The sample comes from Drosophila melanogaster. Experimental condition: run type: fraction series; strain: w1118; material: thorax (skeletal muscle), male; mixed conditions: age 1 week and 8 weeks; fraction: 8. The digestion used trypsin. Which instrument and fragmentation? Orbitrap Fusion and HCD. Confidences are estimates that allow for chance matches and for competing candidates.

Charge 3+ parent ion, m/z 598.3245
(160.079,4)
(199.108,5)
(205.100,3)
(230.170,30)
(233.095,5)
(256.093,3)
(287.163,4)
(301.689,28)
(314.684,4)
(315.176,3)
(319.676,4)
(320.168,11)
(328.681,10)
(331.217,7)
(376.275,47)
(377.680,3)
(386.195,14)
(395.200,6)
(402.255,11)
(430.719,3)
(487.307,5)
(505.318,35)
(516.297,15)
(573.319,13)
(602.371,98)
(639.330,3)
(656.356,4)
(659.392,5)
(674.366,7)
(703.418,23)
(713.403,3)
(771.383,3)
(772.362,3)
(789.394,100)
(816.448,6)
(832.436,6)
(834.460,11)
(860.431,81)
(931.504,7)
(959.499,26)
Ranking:
- [TMT6plex]-TANGTDAVMTPEK[TMT6plex] (high)
PTMs: a TMT 6/10/11-plex tag on the N-terminus and a TMT 6/10/11-plex tag on K13 | Formula: C70[13C]8H131N17[15N]2O26S | Mass error: +4.1 ppm | Explained intensity: 88% | Bond coverage: 12 of 12 | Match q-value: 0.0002 | Protein: Dynein light intermediate chain (Dlic, Q9VZ20) | Location: 452-464 | Species: Drosophila melanogaster | Measured neutral mass: 1791.952 Da | Stretches of unproven order: none
Assignments:
789.394,b6
602.371,y3
860.431,b7
376.275,y1
505.318,y2
230.170,intact tag
301.689,y3++
959.499,b8
703.418,y4
516.297,b3
573.319,b4
834.460,y5
402.255,b2
331.217,b1
674.366,b5
931.504,a8
816.448,y5-H2O
832.436,a7
199.108,int(TP)
233.095,int(MT)
487.307,y2-H2O
656.356,b5-H2O
639.330,y10++
205.100,int(MT-CO)
771.383,b6-H2O
772.362,b6-NH3